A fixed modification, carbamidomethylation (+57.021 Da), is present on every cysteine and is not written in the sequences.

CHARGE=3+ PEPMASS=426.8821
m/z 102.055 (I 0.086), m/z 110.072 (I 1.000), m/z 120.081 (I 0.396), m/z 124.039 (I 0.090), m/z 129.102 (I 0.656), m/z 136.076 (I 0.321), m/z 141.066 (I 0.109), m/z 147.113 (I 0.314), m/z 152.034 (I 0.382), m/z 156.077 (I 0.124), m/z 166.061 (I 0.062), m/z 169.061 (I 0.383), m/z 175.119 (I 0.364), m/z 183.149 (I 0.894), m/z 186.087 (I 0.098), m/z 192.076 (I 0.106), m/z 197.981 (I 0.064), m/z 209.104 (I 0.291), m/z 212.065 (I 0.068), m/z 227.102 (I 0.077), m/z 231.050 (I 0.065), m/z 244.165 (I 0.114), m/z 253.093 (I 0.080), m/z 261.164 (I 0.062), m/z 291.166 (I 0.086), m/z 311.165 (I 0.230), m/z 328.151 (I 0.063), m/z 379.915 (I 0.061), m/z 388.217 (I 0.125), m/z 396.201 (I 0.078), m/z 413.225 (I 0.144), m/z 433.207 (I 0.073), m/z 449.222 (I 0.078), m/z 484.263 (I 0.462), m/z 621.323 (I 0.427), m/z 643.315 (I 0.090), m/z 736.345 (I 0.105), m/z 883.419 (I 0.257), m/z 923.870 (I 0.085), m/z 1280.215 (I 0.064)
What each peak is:
175.119	y1
413.225	y3
484.263	y4
621.323	y5
311.165	y5++
736.345	y6
883.419	y7
186.087	b2
396.201	y3-NH3
433.207	y7-H2O++
169.061	b2-NH3
209.104	internal-HA
253.093	internal-DH
110.072	imm(H)
120.081	imm(F)
Shortlist:
  GQPIFDHAHTR | 99%
Calculated monoisotopic mass: 1277.6265 Da | Precursor mass error: -1.6 ppm | Share of listed intensity explained: 51% | Cleavages seen: 7 of 10 | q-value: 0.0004 | Taxon: Saccharomyces cerevisiae | Observed mass: 1277.624 Da | Order not shown by the fragments: G1-Q2, P3-I4, H9-T10

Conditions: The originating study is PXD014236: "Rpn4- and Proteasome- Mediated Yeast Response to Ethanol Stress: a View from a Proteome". The origin of the sample is Saccharomyces cerevisiae. Conditions of this sample: medium: YPD. Protease used: trypsin. Measurements were performed with Q Exactive HF as the instrument.